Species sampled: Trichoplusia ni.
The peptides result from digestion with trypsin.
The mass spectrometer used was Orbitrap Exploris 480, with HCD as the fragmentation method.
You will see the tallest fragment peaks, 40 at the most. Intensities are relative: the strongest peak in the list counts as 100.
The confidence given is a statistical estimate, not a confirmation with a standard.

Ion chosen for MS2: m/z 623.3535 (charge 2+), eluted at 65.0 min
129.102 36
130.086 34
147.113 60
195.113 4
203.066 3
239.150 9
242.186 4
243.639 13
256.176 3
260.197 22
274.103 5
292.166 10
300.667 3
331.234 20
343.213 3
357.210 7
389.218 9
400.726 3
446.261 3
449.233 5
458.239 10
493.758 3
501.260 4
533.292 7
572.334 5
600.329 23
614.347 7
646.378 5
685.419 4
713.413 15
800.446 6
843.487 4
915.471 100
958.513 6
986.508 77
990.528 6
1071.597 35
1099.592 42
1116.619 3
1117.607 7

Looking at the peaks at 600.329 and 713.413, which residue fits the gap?
They sit 113.084 apart, and that matches leucine or isoleucine (L/I) (residue mass 113.084).

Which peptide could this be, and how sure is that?
- VRMNVLSDALK - 99%

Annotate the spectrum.
129.102 y1-H2O; 130.086 y1-NH3; 147.113 y1; 203.066 int. SD; 239.150 b2-NH3; 242.186 y2-H2O; 256.176 b2; 260.197 y2; 274.103 int. SDA; 300.667 b5++; 331.234 y3; 357.210 b6++; 400.726 b7++; 446.261 y4; 449.233 b8-H2O++; 458.239 b8++; 493.758 b9++; 501.260 b4; 533.292 y5; 572.334 a5; 600.329 b5; 614.347 precursor-H2O++; 646.378 y6; 685.419 a6; 713.413 b6; 800.446 b7; 915.471 b8; 958.513 a9; 986.508 b9; 990.528 y9; 1071.597 a10; 1099.592 b10

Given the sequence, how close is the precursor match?
+1.1 ppm, based on a calculated m/z of 623.3528.

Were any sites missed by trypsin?
1; cleavage was missed after R2.

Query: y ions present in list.
y1, y2, y3, y4, y5, y6 and y9.